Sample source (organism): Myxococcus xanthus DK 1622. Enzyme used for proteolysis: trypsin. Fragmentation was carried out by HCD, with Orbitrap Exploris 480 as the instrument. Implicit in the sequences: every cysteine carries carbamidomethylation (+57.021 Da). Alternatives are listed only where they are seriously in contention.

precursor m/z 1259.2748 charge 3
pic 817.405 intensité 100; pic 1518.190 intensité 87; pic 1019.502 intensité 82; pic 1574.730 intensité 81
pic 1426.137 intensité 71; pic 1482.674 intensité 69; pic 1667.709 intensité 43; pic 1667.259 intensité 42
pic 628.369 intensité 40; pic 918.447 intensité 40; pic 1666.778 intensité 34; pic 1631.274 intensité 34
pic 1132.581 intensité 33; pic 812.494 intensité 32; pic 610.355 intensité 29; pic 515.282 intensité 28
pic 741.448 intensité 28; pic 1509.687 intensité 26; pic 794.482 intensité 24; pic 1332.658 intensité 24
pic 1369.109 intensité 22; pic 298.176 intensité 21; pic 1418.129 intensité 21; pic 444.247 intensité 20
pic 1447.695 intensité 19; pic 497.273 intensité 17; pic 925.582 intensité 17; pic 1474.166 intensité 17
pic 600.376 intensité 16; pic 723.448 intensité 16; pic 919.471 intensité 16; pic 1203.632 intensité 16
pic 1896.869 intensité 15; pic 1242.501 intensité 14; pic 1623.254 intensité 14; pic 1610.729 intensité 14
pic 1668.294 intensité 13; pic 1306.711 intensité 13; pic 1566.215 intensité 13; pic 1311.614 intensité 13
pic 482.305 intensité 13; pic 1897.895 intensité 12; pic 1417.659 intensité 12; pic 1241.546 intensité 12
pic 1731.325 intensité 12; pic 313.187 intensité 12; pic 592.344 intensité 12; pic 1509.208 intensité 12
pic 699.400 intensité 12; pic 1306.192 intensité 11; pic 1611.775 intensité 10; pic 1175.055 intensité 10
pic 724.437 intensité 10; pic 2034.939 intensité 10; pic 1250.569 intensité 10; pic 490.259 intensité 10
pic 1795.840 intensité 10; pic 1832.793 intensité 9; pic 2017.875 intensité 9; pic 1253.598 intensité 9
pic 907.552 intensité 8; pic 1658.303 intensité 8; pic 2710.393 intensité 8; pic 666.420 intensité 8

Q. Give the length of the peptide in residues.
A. It contains 34 residues.

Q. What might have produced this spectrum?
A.
  TTLQALLALNDNCNSLHTNAYDEAITTPTEESVR (very strong)

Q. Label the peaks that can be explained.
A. 298.176 (b_3-18); 313.187 (int(LQA)); 444.247 (b_4); 490.259 (y_4); 497.273 (b_5-18); 515.282 (b_5); 600.376 (a_6); 610.355 (b_6-18); 628.369 (b_6); 723.448 (b_7-18); 724.437 (b_7-17); 741.448 (b_7); 794.482 (b_8-18); 812.494 (b_8); 817.405 (y_7); 907.552 (b_9-18); 918.447 (y_8); 925.582 (b_9); 1019.502 (y_9); 1132.581 (y_10); 1203.632 (y_11); 1253.598 (prec-17(3+)); 1311.614 (y_23(2+)); 1332.658 (y_12); 1369.109 (y_24(2+)); 1426.137 (y_25(2+)); 1447.695 (y_13); 1474.166 (y_26-17(2+)); 1482.674 (y_26(2+)); 1509.208 (y_27-18(2+)); 1509.687 (y_27-17(2+)); 1518.190 (y_27(2+)); 1566.215 (y_28-17(2+)); 1574.730 (y_28(2+)); 1610.729 (y_14); 1611.775 (b_15-18); 1631.274 (y_29(2+)); 1658.303 (y_30-17(2+)); 1666.778 (y_30(2+)); 1795.840 (y_16); 1896.869 (y_17)

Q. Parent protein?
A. Fused isobutyryl-CoA mutase (icmF, Q1DA41), residues 945 to 978.

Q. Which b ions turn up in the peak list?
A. b4, b5, b6, b7, b8 and b9.

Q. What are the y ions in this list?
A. y4, y7, y8, y9, y10, y11, y12, y13, y14, y16, y17, y23, y24, y25, y26, y27, y28, y29 and y30.

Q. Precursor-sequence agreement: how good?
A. Expected m/z 1259.2742; deviation +0.5 ppm.